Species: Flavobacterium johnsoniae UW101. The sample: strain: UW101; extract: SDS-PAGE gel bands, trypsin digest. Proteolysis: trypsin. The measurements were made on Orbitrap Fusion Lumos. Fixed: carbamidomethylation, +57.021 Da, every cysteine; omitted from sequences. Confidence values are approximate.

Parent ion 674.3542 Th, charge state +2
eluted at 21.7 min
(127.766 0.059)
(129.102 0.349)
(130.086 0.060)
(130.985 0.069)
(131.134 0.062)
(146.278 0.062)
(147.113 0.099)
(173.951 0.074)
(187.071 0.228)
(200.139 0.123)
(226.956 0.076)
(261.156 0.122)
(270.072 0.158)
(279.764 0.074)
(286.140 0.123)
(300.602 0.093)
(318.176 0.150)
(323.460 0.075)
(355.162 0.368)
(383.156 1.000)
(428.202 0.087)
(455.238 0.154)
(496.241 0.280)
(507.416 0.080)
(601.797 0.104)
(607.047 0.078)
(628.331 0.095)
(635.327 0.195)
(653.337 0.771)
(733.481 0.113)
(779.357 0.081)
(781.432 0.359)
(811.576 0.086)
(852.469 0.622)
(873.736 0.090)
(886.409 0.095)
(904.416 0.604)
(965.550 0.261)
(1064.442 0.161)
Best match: DN(-nh3)GLLAKPTHGNK
Probability correct: 70%
Interpreted peaks: y1+ +K at 147.113 | y2+ +N at 261.156 | y3+ +G at 318.176 | y4+ +H at 455.238 | y6+ +PT at 653.337 | y7+ +K at 781.432 | y8+ +A at 852.469 | y9+ +L at 965.550 | b3+ +DN(-nh3)G at 270.072 | b4+ +L at 383.156 | b5+ +L at 496.241 | y1-H2O+ at 129.102 | y1-NH3+ at 130.086 | y6-H2O+ at 635.327 | a4+ at 355.162 | internal-AK at 200.139